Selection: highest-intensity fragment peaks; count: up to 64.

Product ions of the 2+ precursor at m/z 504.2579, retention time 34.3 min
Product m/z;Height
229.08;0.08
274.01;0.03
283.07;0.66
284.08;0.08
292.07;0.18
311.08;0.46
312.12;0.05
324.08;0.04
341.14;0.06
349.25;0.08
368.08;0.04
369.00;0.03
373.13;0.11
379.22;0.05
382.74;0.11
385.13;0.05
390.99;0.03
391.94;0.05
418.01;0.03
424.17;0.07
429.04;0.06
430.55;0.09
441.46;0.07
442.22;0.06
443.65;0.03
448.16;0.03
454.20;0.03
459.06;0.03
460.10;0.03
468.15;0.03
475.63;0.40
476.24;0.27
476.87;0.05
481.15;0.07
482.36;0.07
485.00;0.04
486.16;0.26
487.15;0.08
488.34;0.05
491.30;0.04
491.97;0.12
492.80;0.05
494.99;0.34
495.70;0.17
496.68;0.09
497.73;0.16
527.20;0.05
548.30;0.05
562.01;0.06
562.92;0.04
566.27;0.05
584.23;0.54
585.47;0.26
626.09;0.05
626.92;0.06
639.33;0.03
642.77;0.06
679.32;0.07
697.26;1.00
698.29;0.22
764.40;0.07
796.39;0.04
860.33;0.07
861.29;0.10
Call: FYIGWGHK
P(correct): 0.99
PTMs: none | Chemical formula: C51H66N12O10 | Precursor error: -1.2 ppm | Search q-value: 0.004 | Peptide ends: one end was not made by the enzyme | Stretches of unproven order: G6-H7
Annotated peaks:
341.14	y3
527.20	y4
584.23	y5
697.26	y6
349.25	y6²⁺
860.33	y7
430.55	y7²⁺
311.08	b2
424.17	b3
481.15	b4
861.29	b7
324.08	y3-NH3
679.32	y6-H2O
283.07	a2
494.99	precursor-H2O²⁺
698.29	y6 isotope

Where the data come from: Sample details: run type: standard; material: synthetic tryptic peptide pool. Note that the data were acquired on Orbitrap Fusion ETD with CID fragmentation. Low-resolution MS/MS; allow 0.5 m/z on fragment masses. No biological sample was used; the peptides were synthesised.